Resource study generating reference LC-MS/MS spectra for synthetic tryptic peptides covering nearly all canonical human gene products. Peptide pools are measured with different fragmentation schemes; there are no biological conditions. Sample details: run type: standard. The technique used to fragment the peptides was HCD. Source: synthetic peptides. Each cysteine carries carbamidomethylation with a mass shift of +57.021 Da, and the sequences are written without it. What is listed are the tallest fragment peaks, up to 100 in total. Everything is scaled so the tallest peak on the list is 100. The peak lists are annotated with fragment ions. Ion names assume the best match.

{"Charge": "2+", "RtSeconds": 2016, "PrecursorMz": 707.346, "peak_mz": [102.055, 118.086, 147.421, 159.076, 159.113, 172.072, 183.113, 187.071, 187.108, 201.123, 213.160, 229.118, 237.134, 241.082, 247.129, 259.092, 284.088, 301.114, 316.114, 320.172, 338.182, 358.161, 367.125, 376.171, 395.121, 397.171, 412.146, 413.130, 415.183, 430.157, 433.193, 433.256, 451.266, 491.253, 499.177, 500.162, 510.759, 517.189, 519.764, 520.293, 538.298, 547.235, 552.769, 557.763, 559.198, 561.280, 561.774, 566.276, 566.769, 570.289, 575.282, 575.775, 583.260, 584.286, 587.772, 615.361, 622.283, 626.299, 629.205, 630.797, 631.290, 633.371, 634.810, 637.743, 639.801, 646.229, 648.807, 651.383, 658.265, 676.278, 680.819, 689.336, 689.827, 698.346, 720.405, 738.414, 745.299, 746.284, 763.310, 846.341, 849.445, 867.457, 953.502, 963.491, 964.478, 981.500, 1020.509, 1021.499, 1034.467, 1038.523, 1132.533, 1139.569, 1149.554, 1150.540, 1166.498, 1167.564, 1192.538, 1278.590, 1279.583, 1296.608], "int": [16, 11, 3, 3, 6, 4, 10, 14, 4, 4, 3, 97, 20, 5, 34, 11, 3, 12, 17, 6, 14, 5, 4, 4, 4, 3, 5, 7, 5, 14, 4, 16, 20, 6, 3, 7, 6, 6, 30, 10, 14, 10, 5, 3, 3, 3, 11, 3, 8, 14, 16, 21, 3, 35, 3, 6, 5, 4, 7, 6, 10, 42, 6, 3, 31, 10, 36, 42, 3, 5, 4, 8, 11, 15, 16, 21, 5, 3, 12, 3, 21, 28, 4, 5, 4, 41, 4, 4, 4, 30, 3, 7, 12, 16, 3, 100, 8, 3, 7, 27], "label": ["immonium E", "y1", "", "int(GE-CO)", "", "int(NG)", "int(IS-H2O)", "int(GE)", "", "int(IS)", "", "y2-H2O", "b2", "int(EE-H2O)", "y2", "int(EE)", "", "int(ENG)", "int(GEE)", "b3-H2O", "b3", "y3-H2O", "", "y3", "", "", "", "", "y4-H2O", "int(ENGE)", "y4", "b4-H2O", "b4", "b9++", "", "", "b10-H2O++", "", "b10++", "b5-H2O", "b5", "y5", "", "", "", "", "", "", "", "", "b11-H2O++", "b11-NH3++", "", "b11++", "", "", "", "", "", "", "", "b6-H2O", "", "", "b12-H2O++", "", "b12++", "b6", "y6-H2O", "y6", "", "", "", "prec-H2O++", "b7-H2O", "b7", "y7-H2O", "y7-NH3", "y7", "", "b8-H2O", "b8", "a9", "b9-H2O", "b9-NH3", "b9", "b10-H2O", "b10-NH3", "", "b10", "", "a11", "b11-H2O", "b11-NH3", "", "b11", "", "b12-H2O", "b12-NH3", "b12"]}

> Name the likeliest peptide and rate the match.
VHTISLSENGEEV [probable, 95%]